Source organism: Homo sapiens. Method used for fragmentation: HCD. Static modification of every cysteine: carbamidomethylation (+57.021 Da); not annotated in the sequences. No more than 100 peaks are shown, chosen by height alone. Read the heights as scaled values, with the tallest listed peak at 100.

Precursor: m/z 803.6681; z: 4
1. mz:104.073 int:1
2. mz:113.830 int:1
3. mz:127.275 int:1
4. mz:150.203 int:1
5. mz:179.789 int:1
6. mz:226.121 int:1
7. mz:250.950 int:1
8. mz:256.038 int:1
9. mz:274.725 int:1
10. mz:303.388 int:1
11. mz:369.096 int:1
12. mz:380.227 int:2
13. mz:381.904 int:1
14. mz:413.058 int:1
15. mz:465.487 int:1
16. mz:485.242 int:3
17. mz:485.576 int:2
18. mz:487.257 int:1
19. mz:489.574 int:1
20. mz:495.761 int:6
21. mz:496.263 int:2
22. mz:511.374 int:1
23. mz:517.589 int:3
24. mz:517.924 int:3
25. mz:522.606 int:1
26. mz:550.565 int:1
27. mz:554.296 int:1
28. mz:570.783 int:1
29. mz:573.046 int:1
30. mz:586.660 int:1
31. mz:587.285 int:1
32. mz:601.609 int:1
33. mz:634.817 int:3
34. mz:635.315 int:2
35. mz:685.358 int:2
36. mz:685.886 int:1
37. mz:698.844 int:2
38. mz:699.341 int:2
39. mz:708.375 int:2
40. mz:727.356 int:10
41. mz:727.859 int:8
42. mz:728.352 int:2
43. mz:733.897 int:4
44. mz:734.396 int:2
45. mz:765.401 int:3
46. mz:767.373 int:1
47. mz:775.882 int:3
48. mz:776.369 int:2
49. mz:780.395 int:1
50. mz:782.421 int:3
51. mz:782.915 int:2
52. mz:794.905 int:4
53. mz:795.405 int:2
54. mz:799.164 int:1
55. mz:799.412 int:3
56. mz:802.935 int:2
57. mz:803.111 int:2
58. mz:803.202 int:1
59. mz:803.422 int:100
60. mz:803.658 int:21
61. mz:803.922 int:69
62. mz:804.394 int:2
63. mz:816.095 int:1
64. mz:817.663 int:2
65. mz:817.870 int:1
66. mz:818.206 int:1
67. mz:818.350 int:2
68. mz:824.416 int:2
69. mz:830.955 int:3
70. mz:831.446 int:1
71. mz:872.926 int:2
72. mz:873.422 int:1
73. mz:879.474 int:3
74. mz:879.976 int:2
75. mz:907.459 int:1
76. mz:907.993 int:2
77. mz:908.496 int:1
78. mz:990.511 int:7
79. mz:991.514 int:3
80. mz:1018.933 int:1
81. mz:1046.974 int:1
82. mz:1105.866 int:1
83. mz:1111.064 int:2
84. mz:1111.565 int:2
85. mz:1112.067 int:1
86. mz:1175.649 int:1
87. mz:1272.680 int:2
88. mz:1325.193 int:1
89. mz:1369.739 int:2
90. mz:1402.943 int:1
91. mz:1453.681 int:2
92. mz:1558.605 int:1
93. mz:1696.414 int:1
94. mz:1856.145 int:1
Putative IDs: {"RPQGPPQQGGHQQGPPPPPPGKPQGPPPQGGR with an M+1 precursor": 0.90}
Elemental formula: C140H216N48O40 | Monoisotopic mass: 3209.6343 Da | From protein: Salivary acidic proline-rich phosphoprotein 1/2 (PRH1, P02810) | Neutral mass: 3210.643 Da (M+1 peak)
Peak identities: y7 at 708.375, y8 +G at 765.401, y10 +PQ at 990.511, y10^2 at 495.761, y12 +GK at 1175.649, y13 +P at 1272.680, y14 +P at 1369.739, y14^2 at 685.358, y15^2 +P at 733.897, y16^2 +P at 782.421, y17^2 +P at 830.955, y17^3 at 554.296, y18^2 +P at 879.474, y18^3 at 586.660, y19^2 +G at 907.993, b11^2 at 570.783, b12^2 +Q at 634.817, b13^2 +Q at 698.844, b14 +G at 1453.681, b14^2 at 727.356, b14^3 at 485.242, b15^2 +P at 775.882, b15^3 at 517.589, b16^2 +P at 824.416, b17^2 +P at 872.926, b22^2 at 1111.064, b24^3 +PQ at 816.095, b15-NH3^2 at 767.373, precursor-NH3^4 at 799.164, internal-PQ at 226.121, internal-PPGK at 380.227, b14^3 M+1 at 485.576, y10^2 M+1 at 496.263, b15^3 M+1 at 517.924, b12^2 M+1 at 635.315, b13^2 M+1 at 699.341, b14^2 M+1 at 727.859, y15^2 M+1 at 734.396, precursor-NH3^4 M+1 at 799.412, b17^2 M+1 at 873.422, y18^2 M+1 at 879.976, y19^2 M+1 at 908.496, y10 M+1 at 991.514, b22^2 M+1 at 1111.565, b22^2 M+2 at 1112.067